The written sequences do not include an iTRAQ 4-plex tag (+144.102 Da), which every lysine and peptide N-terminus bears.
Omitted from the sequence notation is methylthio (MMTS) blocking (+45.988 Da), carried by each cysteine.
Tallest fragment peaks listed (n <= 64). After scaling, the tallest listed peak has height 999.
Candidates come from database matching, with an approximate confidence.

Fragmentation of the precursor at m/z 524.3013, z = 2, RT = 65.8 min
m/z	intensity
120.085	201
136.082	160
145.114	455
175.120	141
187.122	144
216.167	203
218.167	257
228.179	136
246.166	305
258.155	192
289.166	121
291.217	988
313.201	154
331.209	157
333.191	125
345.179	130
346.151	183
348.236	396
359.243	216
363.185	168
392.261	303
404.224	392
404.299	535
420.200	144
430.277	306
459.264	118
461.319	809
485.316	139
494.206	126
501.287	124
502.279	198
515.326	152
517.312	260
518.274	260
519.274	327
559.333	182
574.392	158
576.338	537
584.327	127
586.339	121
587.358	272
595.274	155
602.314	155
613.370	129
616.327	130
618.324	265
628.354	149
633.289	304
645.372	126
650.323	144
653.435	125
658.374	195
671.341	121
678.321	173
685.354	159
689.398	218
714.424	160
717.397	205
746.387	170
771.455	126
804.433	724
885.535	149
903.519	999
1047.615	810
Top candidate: VSVVGVGMR
Probability: 90%
Modifications: only the fixed ones
Chemical formula: C42[13C]3H82N13[15N]O12S
Precursor error: -14.1 ppm
Matched intensity: 19%
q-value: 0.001
Annotated peaks:
120.085	201	unknown
136.082	160	unknown
145.114	455	unknown
175.120	141	y1
187.122	144	unknown
216.167	203	unknown
218.167	257	unknown
228.179	136	unknown
246.166	305	unknown
258.155	192	unknown
289.166	121	unknown
291.217	988	unknown
313.201	154	b2-H2O
331.209	157	b2
333.191	125	unknown
345.179	130	unknown
346.151	183	y3-NH3
348.236	396	unknown
359.243	216	unknown
363.185	168	y3
392.261	303	unknown
404.224	392	unknown
404.299	535	unknown
420.200	144	unknown
430.277	306	b3
459.264	118	unknown
461.319	809	unknown
485.316	139	unknown
494.206	126	unknown
501.287	124	unknown
502.279	198	unknown
515.326	152	unknown
517.312	260	unknown
518.274	260	unknown
519.274	327	y5
559.333	182	unknown
574.392	158	unknown
576.338	537	unknown
584.327	127	unknown
586.339	121	unknown
587.358	272	unknown
595.274	155	unknown
602.314	155	unknown
613.370	129	unknown
616.327	130	unknown
618.324	265	unknown
628.354	149	unknown
633.289	304	unknown
645.372	126	unknown
650.323	144	unknown
653.435	125	unknown
658.374	195	unknown
671.341	121	unknown
678.321	173	unknown
685.354	159	unknown
689.398	218	unknown
714.424	160	unknown
717.397	205	y7
746.387	170	unknown
771.455	126	unknown
804.433	724	y8
885.535	149	unknown
903.519	999	unknown
1047.615	810	p

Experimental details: This one is from Acidithiobacillus ferrooxidans ATCC 53993. Cleaved with trypsin. Which instrument? TripleTOF 5600.